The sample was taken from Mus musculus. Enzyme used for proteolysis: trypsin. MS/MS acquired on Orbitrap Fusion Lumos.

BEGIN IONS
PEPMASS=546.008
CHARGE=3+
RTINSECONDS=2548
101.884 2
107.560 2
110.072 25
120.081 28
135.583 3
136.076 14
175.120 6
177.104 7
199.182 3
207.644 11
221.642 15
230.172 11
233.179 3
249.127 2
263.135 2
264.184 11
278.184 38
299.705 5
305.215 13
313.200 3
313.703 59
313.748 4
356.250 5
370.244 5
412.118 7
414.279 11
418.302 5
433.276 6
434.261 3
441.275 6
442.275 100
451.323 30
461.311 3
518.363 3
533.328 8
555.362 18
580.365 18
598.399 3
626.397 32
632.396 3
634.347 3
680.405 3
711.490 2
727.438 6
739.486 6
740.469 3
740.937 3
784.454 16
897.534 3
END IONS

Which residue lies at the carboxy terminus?
Lysine (K).

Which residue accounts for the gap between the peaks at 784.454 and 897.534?
The peaks are 113.080 apart, matching leucine or isoleucine (L/I) with residue mass 113.084.

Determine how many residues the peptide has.
9 residues.

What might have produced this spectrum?
(+304.21)-HIALLGFEK(+304.21), probability 99%

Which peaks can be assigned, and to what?
* 451.323 = y1+ +K(+304.21)
* 580.365 = y2+ +E
* 727.438 = y3+ +F
* 784.454 = y4+ +G
* 897.534 = y5+ +L
* 442.275 = b1+ +(+304.21)-H
* 221.642 = b1++
* 555.362 = b2+ +I
* 278.184 = b2++
* 626.397 = b3+ +A
* 313.703 = b3++
* 739.486 = b4+ +L
* 370.244 = b4++
* 414.279 = a1+
* 598.399 = a3+
* 711.490 = a4+
* 110.072 = imm H
* 120.081 = imm F
* 305.215 = cleaved tag

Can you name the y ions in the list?
y1, y2, y3, y4 and y5.

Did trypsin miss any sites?
None were missed.